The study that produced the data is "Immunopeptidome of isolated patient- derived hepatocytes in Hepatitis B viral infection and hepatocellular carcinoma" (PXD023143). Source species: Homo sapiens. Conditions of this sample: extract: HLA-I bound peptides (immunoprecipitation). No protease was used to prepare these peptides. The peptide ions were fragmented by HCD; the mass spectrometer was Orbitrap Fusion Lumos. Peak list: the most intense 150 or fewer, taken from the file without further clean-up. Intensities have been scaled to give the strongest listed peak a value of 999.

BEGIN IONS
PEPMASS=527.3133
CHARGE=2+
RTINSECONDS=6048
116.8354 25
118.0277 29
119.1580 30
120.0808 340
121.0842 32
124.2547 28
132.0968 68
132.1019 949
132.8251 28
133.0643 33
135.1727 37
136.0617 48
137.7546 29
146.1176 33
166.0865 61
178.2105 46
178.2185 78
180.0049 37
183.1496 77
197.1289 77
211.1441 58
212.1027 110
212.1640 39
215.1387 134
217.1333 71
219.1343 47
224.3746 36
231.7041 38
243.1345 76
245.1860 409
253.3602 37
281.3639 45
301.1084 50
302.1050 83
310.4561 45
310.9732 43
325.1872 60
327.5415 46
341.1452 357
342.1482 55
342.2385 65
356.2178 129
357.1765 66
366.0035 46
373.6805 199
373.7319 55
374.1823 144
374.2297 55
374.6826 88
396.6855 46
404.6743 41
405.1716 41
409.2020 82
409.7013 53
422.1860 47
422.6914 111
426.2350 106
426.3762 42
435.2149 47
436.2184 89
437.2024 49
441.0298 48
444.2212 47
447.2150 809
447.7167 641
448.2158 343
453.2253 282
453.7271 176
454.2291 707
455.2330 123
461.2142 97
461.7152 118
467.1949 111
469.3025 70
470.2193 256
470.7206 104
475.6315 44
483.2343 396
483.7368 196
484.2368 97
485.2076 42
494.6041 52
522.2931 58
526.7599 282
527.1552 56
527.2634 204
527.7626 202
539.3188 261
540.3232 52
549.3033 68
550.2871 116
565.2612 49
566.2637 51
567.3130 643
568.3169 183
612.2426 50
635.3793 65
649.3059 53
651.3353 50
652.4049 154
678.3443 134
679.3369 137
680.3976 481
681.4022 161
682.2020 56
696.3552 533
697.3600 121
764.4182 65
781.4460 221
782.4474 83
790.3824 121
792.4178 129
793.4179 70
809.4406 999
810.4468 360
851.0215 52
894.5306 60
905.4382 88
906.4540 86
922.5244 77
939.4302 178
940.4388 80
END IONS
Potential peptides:
* LPNELIELL (0.99)
Mods: none
Formula: C49H84N10O15
Calculated mass: 1052.6118 Da
Precursor error: +0.3 ppm
Backbone bonds with an ion: 7 of 8
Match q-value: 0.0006
Peak assignments: y1 = 132.1019, y2 = 245.1860, y3 = 374.2297, b2 = 211.1441, b3 = 325.1872, b4 = 454.2291, b5 = 567.3130, b6 = 680.3976, b7 = 809.4406, b8 = 922.5244, y3-18 = 356.2178, y4-18 = 469.3025, b4-18 = 436.2184, b4-17 = 437.2024, b5-18 = 549.3033, b5-17 = 550.2871, b7-17 = 792.4178, a2 = 183.1496, a4 = 426.2350, a5 = 539.3188, a6 = 652.4049, a7 = 781.4460, a8 = 894.5306, PNE internal = 341.1452, NEL internal = 357.1765, PNELIE internal = 696.3552, PNE internal iso1 = 342.1482, b4 iso1 = 455.2330, a5 iso1 = 540.3232, b5 iso1 = 568.3169, b6 iso1 = 681.4022, PNELIE internal iso1 = 697.3600, a7 iso1 = 782.4474, b7-17 iso1 = 793.4179, b7 iso1 = 810.4468